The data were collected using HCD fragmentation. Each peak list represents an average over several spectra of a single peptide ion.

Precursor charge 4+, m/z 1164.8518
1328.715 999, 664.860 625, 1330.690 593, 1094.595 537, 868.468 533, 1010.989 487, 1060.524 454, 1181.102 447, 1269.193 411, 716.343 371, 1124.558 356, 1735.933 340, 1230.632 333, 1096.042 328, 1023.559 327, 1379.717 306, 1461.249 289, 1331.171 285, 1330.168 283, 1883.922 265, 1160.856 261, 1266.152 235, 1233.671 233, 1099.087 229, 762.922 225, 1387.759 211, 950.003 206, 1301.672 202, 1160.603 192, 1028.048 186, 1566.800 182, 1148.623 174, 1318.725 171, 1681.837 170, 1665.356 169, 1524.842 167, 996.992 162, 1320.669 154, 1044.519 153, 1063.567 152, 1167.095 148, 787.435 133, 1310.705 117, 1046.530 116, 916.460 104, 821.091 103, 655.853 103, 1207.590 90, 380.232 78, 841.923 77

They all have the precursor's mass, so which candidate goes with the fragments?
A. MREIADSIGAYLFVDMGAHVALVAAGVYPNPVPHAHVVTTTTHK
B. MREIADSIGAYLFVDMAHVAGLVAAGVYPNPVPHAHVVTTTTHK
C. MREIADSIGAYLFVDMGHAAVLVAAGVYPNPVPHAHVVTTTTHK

B. Matched fragment ions of the b and y series: 29 for A, 36 for B and 29 for C.

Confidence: 0.99
Peak annotations: 655.853 (y12-H2O 2+), 664.860 (y12 2+), 716.343 (b6), 762.922 (y14 2+), 787.435 (y7), 868.468 (y16 2+), 916.460 (b8), 950.003 (y17 2+), 1010.989 (b18 2+), 1023.559 (y9), 1028.048 (y19 2+), 1044.519 (b10), 1060.524 (b19 2+), 1063.567 (y20 2+), 1094.595 (y10), 1096.042 (b20 2+), 1099.087 (y21 2+), 1124.558 (b21 2+), 1148.623 (y22 2+), 1160.603 (p-NH3 4+), 1160.856 (p-NH3 4+ M+1), 1181.102 (b22 2+), 1207.590 (b11), 1230.632 (b23 2+), 1233.671 (y24 2+), 1266.152 (b24 2+), 1269.193 (y25 2+), 1301.672 (b25 2+), 1310.705 (y12-H2O), 1318.725 (y26 2+), 1320.669 (b12), 1328.715 (y12), 1330.168 (b26 2+), 1330.690 (b26 2+ M+1), 1331.171 (b26 2+ M+2), 1379.717 (b27 2+), 1461.249 (b28 2+), 1524.842 (y14), 1566.800 (b14), 1681.837 (b15), 1735.933 (y16), 1883.922 (b17)